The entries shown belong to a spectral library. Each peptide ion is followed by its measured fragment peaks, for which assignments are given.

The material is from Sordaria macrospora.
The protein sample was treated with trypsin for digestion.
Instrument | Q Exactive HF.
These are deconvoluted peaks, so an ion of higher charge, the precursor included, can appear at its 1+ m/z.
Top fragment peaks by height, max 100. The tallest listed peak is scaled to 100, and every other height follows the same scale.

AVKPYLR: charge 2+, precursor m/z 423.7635
129.103 [100]
548.320 [99] = y4
676.415 [38] = y5
143.118 [29] = a2
84.081 [22] = K-NH3 immonium
86.097 [16] = L/I immonium
136.076 [14] = Y immonium
175.119 [10] = y1
72.082 [10] = V immonium
659.388 [10] = y5-NH3
171.113 [7] = b2
531.294 [5] = y4-NH3
228.171 [5] = int VK
70.066 [4] = P immonium
147.113 [4]
451.267 [3] = y3
261.123 [3] = int PY
732.368 [3]
617.340 [3]
110.072 [3]
473.310 [3]
130.087 [3]
120.082 [3]
204.135 [2]
271.177 [2] = y2-NH3
233.130 [2] = int PY-CO
416.156 [2]
286.651 [2]
572.299 [2]
223.106 [2]
374.207 [1] = int PYL
101.108 [1] = K immonium
253.094 [1]
288.204 [1] = y2
480.283 [1]
366.177 [1]
87.056 [1]
84.045 [1]
329.707 [1]
201.125 [1]
659.394 [1]
158.093 [1] = y1-NH3
Match probability: 98%

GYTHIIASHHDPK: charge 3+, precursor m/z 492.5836
244.166 [100] = y2
730.323 [86]
633.332 [79]
110.072 [53] = H immonium
129.103 [40] = y1-H2O
1232.579 [39] = b11
209.104 [36]
147.113 [31] = y1
661.307 [31]
489.280 [27]
253.094 [26]
911.450 [23]
690.318 [23]
193.097 [20] = a2
226.155 [20] = y2-H2O
576.309 [18]
774.389 [18]
175.119 [16]
544.285 [16] = a5
673.298 [15]
702.324 [14] = y6-H2O
239.115 [13]
130.086 [13] = y1-NH3
548.225 [13]
1012.487 [12]
572.279 [12] = b5
459.200 [12] = b4
136.076 [12] = Y immonium
192.077 [12]
757.383 [11]
815.419 [10]
615.324 [10]
181.109 [10]
477.183 [9] = int SHHD
432.262 [9]
308.165 [8]
223.156 [8]
984.025 [8]
221.092 [7] = b2
431.204 [7] = a4
166.061 [7]
322.187 [7]
251.150 [7]
338.181 [6]
390.152 [6] = int HHD
685.364 [6] = b6
559.271 [6] = b10++
911.441 [6]
356.659 [6]
607.789 [6] = b11-H2O++
209.127 [6]
145.061 [6]
157.134 [5]
328.149 [5]
136.087 [5]
143.118 [5]
843.412 [5]
200.140 [5]
413.196 [5]
352.198 [5] = int THI
761.362 [4]
486.911 [4] = precursor-NH3+++
756.390 [4] = b7
185.129 [4]
217.082 [4]
1456.724 [4]
977.436 [4]
1297.608 [4]
211.120 [3]
288.119 [3]
270.109 [3]
1012.498 [3]
538.261 [3]
1414.688 [2]
171.113 [2]
222.103 [2]
195.089 [2]
281.088 [2]
159.076 [2]
645.300 [2]
116.071 [2]
183.113 [2]
399.211 [2]
225.099 [2]
322.143 [2] = b3
962.488 [2] = b9-H2O
372.142 [2]
156.077 [2]
117.066 [2]
598.296 [2]
150.066 [2]
582.795 [2]
227.138 [2] = y2-NH3
393.223 [2]
490.727 [2]
746.405 [2]
185.165 [2]
591.282 [2]
189.088 [2]
408.210 [2]
Match probability: 99%

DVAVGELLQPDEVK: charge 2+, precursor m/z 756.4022
286.140 [100] = b3
587.305 [85] = y5
215.103 [69] = b2
1127.597 [59] = y10
187.108 [40] = a2
1041.616 [27]
698.338 [25] = y6-NH3
828.449 [24] = y7
1185.613 [23]
227.176 [17] = int LL
941.536 [16] = y8
300.155 [15] = int GEL
147.113 [15] = y1
185.129 [14]
120.081 [14]
143.118 [13] = int VA-CO
129.103 [11] = y1-H2O
199.181 [11] = int LL-CO
279.134 [11]
342.131 [11] = int PDE
1226.666 [11] = y11
441.199 [10] = int PDEV
171.113 [10] = int VA
399.227 [9] = int VGEL
371.192 [9]
246.182 [9] = y2
970.578 [9]
157.134 [9]
1070.570 [9] = y9
855.554 [9]
571.273 [9] = b6
357.170 [9]
130.087 [8] = y1-NH3
715.364 [8] = y6
385.207 [8] = b4
1033.479 [8]
697.355 [8] = y6-H2O
136.076 [8]
233.166 [8]
357.220 [8]
187.071 [7] = int GE
169.098 [7]
260.197 [7]
329.183 [7]
569.289 [6] = y5-H2O
470.262 [6]
904.431 [6]
684.360 [6] = b7
175.120 [6]
938.411 [6]
1297.689 [6]
241.118 [6]
216.103 [5]
375.227 [5] = y3
1120.513 [5]
258.109 [5]
854.558 [5]
413.239 [5] = int GELL
969.575 [5]
472.206 [4]
1140.693 [4]
343.162 [4]
159.092 [4]
141.103 [4]
213.087 [4] = int PD
215.136 [4]
245.077 [4] = int DE
157.097 [4] = int VG
242.150 [4] = int LQ
585.288 [4]
228.135 [4] = int AVG
1037.486 [4]
201.124 [4]
401.170 [4]
1255.700 [4]
354.200 [3]
541.296 [3]
443.190 [3]
298.176 [3]
1017.509 [3]
981.476 [3]
173.092 [3]
244.166 [3]
453.161 [3]
176.128 [3]
185.165 [3]
483.257 [3]
747.389 [3]
825.337 [3]
183.150 [3]
425.241 [3]
110.072 [2]
243.134 [2] = int EL
971.568 [2]
127.087 [2]
169.133 [2]
211.145 [2]
213.160 [2]
512.307 [2]
1326.741 [2]
Match probability: 99%

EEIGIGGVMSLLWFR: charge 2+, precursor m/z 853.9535
1165.620 [100] = y10
1335.726 [35] = y12
259.093 [30] = b2
952.509 [26] = y7
1108.599 [21] = y9
411.188 [15] = b4-H2O
354.166 [14] = b3-H2O
429.199 [14] = b4
821.469 [14] = y6
508.269 [12] = y3
1278.705 [10] = y11
231.098 [9] = a2
241.082 [8] = b2-H2O
1051.576 [7] = y8
175.119 [7] = y1
621.352 [7] = y4
322.187 [7] = y2
326.172 [6]
326.209 [6]
143.118 [6] = int IG-CO
341.219 [5] = int IGIG
171.113 [5] = int IG
187.072 [5]
734.438 [5] = y5
372.177 [4] = b3
328.151 [4]
300.156 [4] = int EIG
189.124 [3]
514.289 [3] = a5
316.114 [3]
136.076 [3]
1104.569 [3]
1448.798 [3] = y13
255.171 [3]
327.158 [3]
496.277 [3]
120.081 [3] = F immonium
213.087 [3]
491.238 [2] = y3-NH3
256.201 [2]
489.273 [2]
367.234 [2]
310.160 [2]
395.224 [2]
440.241 [2]
497.260 [2]
215.140 [2] = int EI-CO
228.135 [2] = int GIG
638.317 [2] = b7-H2O
524.273 [2] = b5-H2O
243.134 [2] = int EI
195.077 [2]
979.456 [2]
974.505 [2]
199.108 [2]
663.334 [2]
384.226 [2]
581.292 [1] = b6-H2O
833.440 [1]
880.462 [1]
383.189 [1]
197.128 [1]
542.282 [1] = b5
183.150 [1]
129.103 [1]
413.238 [1] = int EIGI
401.202 [1] = a4
159.093 [1] = W immonium
1148.598 [1] = y10-NH3
169.062 [1]
1317.722 [1] = y12-H2O
225.123 [1] = int EI-H2O
147.113 [1]
1103.627 [1]
1687.892 [1]
478.268 [1]
Match probability: 99%

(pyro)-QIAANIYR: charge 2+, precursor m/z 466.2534
86.097 [100] = L/I immonium
120.081 [98]
671.316 [65]
565.310 [61] = y4
233.165 [46]
175.119 [41] = y1
197.129 [41] = a2
296.161 [40] = b3
338.182 [36] = y2
636.349 [28] = y5
451.273 [19] = y3
707.388 [18] = y6
70.066 [16]
143.082 [15] = int AA
115.087 [15] = int AA-CO
136.076 [15] = Y immonium
257.125 [11] = int AAN
268.167 [11] = a3
548.286 [10] = y4-NH3
84.081 [10]
129.066 [10]
72.081 [10]
129.102 [9]
147.113 [9]
784.391 [9]
201.124 [8]
84.045 [8] = a1
321.157 [8] = y2-NH3
225.124 [8] = b2
619.318 [8] = y5-NH3
367.197 [7] = b4
193.097 [7]
166.086 [7]
186.087 [7] = int AN
183.113 [6]
457.243 [6] = precursor-H2O++
452.261 [6]
261.160 [6]
158.093 [6] = y1-NH3
200.140 [5] = int NI-CO
130.086 [5]
87.056 [5] = N immonium
609.250 [4]
102.056 [4]
576.274 [4]
228.135 [4] = int NI
573.268 [3]
254.150 [2]
218.150 [2]
670.345 [2]
647.311 [2]
110.072 [2]
565.215 [2]
671.195 [2]
299.172 [2] = int ANI
222.934 [2]
221.093 [2]
552.323 [2]
614.291 [2]
363.024 [2]
101.072 [2] = Q immonium
328.197 [2]
436.219 [2]
690.351 [2] = y6-NH3
277.121 [2]
212.104 [2]
104.054 [2]
481.240 [2] = b5
157.134 [2]
434.202 [2]
329.184 [2]
558.361 [2]
169.133 [1]
116.071 [1]
157.109 [1] = y1-H2O
181.097 [1]
397.694 [1]
112.088 [1] = R-NH3 immonium
83.760 [1]
159.093 [1]
187.145 [1]
636.239 [1]
211.107 [1]
417.263 [1]
239.113 [1]
474.266 [1]
225.237 [1]
643.250 [1]
88.040 [1]
88.034 [1]
148.809 [1]
199.180 [1]
146.265 [1]
Match probability: 99%

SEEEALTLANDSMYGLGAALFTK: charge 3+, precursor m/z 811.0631
614.364 [100]
707.411 [52] = y7
1047.534 [51]
877.517 [47] = y9
843.433 [35]
391.198 [34] = int YGLG
1040.581 [32] = y10
227.176 [27]
973.480 [24]
1083.513 [23]
298.213 [23]
1160.622 [22]
606.312 [22]
288.204 [20]
1100.534 [19]
395.229 [19] = y3
776.420 [18]
175.119 [16]
199.181 [16]
250.119 [15]
729.392 [15]
240.098 [14]
520.241 [14]
972.479 [13]
348.193 [13]
217.082 [13] = b2
243.134 [13]
742.324 [13] = b7-H2O
258.108 [12]
1230.581 [12]
820.494 [11] = y8
1394.704 [11]
579.352 [11] = y5
491.284 [11] = y4-NH3
508.313 [11] = y4
248.161 [10] = y2
705.385 [10]
461.278 [10]
278.114 [10]
855.412 [10] = b8-H2O
416.261 [9]
1212.551 [9]
650.391 [9] = y6
760.333 [9] = b7
875.490 [8]
546.206 [8] = b5
433.283 [8]
363.204 [8]
235.109 [7]
1171.605 [7] = y11
189.088 [7] = a2
346.126 [7] = b3
207.114 [7]
990.509 [6]
1323.690 [6]
330.130 [6] = int EEA
528.198 [6] = b5-H2O
215.140 [6]
475.167 [6] = b4
849.438 [6]
659.287 [5] = b6
1049.528 [5]
241.082 [5]
1258.643 [5] = y12
641.280 [5] = b6-H2O
1102.524 [5]
978.482 [5]
1066.486 [5]
299.100 [5]
724.310 [4]
955.457 [4]
370.132 [4]
212.103 [4]
249.161 [4]
313.187 [4] = int LGAA
230.077 [4]
1324.676 [4]
956.447 [4]
187.144 [4]
826.404 [4]
185.129 [3]
614.272 [3]
765.430 [3]
1195.535 [3]
352.114 [3]
369.137 [2]
230.150 [2] = y2-H2O
615.255 [2]
944.458 [2] = b9
171.114 [2]
388.141 [2]
1106.518 [2]
741.385 [2]
221.092 [2]
1242.538 [2] = b12-H2O
926.451 [2] = b9-H2O
1487.715 [2] = y14
177.088 [2]
518.304 [2]
197.128 [2]
Match probability: 99%